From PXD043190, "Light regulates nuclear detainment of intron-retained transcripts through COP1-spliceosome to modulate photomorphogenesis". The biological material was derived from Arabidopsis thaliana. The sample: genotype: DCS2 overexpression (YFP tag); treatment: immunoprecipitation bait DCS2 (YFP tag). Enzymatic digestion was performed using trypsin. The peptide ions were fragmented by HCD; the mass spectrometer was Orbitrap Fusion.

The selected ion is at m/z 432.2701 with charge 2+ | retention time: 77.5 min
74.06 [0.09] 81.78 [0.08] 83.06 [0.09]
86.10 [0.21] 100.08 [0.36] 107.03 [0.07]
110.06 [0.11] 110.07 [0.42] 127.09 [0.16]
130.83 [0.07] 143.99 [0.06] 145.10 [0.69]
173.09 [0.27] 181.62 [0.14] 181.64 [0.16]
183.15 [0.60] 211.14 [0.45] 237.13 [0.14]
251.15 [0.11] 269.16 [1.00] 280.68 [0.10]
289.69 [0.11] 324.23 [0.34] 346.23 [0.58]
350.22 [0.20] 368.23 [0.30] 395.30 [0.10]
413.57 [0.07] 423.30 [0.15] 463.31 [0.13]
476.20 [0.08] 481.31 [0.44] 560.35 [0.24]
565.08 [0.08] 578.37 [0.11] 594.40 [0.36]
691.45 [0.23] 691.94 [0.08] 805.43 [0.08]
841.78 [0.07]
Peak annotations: 269.16 -> y2, 368.23 -> y3, 481.31 -> y4, 594.40 -> y5, 691.45 -> y6, 346.23 -> y6^2+, 173.09 -> b2, 251.15 -> y2-H2O, 350.22 -> y3-H2O, 463.31 -> y4-H2O, 145.10 -> a2, 183.15 -> internal PL-CO, 211.14 -> internal PL, 237.13 -> internal VH, 324.23 -> internal PLI, 423.30 -> internal PLIV, 560.35 -> internal PLIVH, 74.06 -> imm(T), 86.10 -> imm(L/I), 110.07 -> imm(H)
Suggested sequence: ATPLIVHL
Match confidence: 99%
Could also be: nothing close
Modified residues: none
Elemental formula: C41H70N10O10
Mass error: -2.3 ppm
Explained intensity: 76%
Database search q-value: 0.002
Neutral mass: 862.526 Da